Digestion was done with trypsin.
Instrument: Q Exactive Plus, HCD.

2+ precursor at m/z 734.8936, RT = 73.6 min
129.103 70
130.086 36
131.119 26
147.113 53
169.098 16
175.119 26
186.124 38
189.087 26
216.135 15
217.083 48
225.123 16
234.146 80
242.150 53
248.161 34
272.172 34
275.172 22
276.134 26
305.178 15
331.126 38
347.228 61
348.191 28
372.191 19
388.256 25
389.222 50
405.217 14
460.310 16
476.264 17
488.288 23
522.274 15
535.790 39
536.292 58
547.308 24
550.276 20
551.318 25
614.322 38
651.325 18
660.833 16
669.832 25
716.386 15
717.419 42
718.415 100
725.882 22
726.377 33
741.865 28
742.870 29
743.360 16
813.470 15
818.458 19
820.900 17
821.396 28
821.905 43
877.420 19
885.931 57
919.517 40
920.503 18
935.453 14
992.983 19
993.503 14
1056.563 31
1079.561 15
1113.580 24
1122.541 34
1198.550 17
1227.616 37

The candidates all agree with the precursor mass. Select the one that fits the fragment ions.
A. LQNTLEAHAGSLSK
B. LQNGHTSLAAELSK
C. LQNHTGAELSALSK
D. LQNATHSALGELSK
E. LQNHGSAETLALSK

B, LQNGHTSLAAELSK. Count the b and y ions that match: 8 for A, 16 for B, 10 for C, 11 for D and 10 for E.

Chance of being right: 99%
Interpreted peaks: 129.103 y1-H2O | 130.086 y1-NH3 | 147.113 y1 | 216.135 y2-H2O | 225.123 b2-NH3 | 234.146 y2 | 242.150 b2 | 347.228 y3 | 476.264 y4 | 522.274 a5 | 547.308 y5 | 550.276 b5 | 614.322 y12 2+ | 651.325 b6 | 669.832 y13-NH3 2+ | 725.882 p-H2O 2+ | 726.377 p-NH3 2+ | 818.458 y8 | 919.517 y9 | 993.503 b10 | 1056.563 y10 | 1113.580 y11 | 1122.541 b11 | 1227.616 y12